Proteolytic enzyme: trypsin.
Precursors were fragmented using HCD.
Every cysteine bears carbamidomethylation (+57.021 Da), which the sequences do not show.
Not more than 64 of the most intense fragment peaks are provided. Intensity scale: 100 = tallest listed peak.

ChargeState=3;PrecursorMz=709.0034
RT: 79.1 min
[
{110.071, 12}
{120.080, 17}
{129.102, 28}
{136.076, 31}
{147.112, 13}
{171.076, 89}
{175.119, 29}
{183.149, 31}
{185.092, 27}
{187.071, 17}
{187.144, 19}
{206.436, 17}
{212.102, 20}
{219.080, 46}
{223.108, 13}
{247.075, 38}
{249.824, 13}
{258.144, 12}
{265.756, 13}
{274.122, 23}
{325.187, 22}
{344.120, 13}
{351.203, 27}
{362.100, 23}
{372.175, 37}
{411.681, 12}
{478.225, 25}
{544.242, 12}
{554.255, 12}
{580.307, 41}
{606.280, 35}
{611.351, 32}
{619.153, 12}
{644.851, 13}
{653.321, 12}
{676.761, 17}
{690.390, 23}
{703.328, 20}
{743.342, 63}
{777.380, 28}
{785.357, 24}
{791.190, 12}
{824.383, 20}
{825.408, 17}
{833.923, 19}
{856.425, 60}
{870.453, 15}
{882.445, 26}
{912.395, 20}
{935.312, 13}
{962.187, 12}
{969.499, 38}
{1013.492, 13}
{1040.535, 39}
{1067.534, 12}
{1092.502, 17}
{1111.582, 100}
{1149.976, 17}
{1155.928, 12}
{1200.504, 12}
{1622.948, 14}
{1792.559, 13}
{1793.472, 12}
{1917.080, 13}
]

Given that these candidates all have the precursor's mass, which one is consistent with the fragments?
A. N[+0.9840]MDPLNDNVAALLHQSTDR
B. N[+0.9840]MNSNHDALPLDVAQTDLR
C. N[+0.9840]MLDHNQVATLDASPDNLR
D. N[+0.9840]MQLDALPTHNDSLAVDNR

A.

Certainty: confident, 99%
Explained peaks:
1111.582 → y_10
743.342 → y_6
856.425 → y_7
219.080 → a_2
1040.535 → y_9
247.075 → b_2
969.499 → y_8
372.175 → y_6++
606.280 → y_5
175.119 → y_1
777.380 → y_14++
882.445 → y_16++
478.225 → y_4
362.100 → b_3
325.187 → int PLN
824.383 → b_15++
703.328 → prec-NH3+++
833.923 → y_15++
825.408 → y_15-NH3++
344.120 → int NDN
653.321 → int PLNDNV
110.071 → imm(H)
554.255 → int PLNDN